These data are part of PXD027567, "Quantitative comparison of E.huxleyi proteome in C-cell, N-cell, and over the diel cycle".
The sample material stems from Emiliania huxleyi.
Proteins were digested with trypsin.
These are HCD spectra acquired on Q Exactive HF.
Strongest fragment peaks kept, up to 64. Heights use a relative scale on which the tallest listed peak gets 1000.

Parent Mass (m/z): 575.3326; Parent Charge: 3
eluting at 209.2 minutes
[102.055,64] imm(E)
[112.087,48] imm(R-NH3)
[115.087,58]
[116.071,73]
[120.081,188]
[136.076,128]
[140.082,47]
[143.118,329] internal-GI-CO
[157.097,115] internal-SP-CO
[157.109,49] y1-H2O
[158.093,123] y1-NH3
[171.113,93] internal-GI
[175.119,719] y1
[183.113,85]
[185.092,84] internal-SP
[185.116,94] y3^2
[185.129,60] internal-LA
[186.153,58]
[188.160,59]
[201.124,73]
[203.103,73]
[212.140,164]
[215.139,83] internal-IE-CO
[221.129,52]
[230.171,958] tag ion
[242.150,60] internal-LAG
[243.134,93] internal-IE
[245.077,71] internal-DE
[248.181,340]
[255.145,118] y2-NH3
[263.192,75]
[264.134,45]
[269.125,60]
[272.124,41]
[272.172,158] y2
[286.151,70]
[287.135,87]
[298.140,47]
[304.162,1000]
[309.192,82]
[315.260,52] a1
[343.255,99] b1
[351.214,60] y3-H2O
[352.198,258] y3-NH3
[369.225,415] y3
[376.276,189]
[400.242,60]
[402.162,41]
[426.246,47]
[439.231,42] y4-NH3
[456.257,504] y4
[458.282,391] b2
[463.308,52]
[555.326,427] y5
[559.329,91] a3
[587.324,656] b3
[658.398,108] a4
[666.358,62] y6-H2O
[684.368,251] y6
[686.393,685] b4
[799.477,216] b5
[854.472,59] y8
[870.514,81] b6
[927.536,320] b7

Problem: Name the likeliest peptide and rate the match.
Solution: [+229.1629]-LDEVLAGIEVSPPR
Reliability: 99%

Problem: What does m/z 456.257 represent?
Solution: The ion at m/z 456.257 is y4, corresponding to the last 4 residues (SPPR), charge 1+.

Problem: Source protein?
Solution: Malonyl-CoA:ACP transacylase (MAT) domain-containing protein (EHUX00137_LOCUS34223, A0A7S3TAI4), residues 263 to 276; number of other genes with the same peptide: 1.